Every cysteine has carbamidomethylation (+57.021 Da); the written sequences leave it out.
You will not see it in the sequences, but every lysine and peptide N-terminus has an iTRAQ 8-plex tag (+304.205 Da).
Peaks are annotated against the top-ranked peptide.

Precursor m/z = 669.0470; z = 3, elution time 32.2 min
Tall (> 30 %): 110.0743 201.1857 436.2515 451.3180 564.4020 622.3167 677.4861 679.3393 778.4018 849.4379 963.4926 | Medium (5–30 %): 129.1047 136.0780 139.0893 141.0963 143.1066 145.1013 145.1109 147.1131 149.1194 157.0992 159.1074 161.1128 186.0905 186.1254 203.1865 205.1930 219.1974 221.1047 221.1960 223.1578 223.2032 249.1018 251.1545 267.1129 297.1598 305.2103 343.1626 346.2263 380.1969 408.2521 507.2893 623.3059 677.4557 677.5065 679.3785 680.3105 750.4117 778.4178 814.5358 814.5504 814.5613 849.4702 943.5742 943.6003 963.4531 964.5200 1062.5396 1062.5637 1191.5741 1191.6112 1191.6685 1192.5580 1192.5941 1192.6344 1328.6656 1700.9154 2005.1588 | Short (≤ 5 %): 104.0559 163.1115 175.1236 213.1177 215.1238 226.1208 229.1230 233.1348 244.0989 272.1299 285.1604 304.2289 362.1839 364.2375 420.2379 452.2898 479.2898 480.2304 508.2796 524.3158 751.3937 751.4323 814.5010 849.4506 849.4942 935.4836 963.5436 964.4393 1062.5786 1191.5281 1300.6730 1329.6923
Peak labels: 451.3180 [y1], 564.4020 [y2], 677.4861 [y3], 814.5504 [y4], 943.6003 [y5], 436.2515 [b1], 507.2893 [b2], 622.3167 [b3], 679.3393 [b4], 778.4018 [b5], 849.4379 [b6], 963.4926 [b7], 1062.5637 [b8], 1191.6112 [b9], 1328.6656 [b10], 408.2521 [a1], 479.2898 [a2], 750.4117 [a5], 343.1626 [int NVE], 305.2103 [whole tag]
Peptide call: MADGVANVEHILK (0.99)
Modifications: only the fixed ones; Measured neutral mass: 2004.119 Da; Residues the ladder does not order: none

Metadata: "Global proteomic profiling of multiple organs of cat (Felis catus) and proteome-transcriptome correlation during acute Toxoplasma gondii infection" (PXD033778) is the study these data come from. Sample species: Felis catus. Conditions of this sample: time: 7 days post-infection. Protein cleavage by trypsin. Which instrument? TripleTOF 5600.